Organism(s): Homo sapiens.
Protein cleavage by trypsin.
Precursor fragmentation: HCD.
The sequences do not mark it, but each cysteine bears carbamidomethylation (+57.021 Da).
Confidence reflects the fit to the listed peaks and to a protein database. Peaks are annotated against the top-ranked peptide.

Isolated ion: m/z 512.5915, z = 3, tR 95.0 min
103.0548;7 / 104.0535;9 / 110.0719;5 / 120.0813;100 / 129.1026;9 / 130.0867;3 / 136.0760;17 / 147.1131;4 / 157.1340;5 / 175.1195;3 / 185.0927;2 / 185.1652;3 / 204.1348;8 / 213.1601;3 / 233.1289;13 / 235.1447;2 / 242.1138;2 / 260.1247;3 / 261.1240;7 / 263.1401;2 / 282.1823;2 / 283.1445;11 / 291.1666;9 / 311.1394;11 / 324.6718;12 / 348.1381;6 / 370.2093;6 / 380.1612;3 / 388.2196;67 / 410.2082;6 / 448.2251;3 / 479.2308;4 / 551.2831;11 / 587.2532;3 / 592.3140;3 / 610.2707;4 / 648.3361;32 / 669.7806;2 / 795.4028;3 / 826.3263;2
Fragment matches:
imm M 104.0535
imm F 120.0813
y1-H2O 129.1026
y1-NH3 130.0867
imm Y 136.0760
y1 147.1131
int. PS 185.0927
int. VL-CO 185.1652
y2 204.1348
int. VL 213.1601
int. PY-CO 233.1289
int. YV-CO 235.1447
int. PSG 242.1138
int. PY 261.1240
int. YV 263.1401
a2 283.1445
y3 291.1666
b2 311.1394
y6++ 324.6718
y4-H2O 370.2093
y4 388.2196
b3 410.2082
int. LSMF 479.2308
y5 551.2831
b5-H2O 592.3140
y6 648.3361
y7 795.4028
First choice: FYVLSMFPYPSGK
Probability correct: 99%
PTMs: none; Monoisotopic mass: 1534.7530 Da; Intensity explained: 88%; Precursor neutral mass: 1534.753 Da; Order not fixed by the main ion series: F1-Y2, L4-M6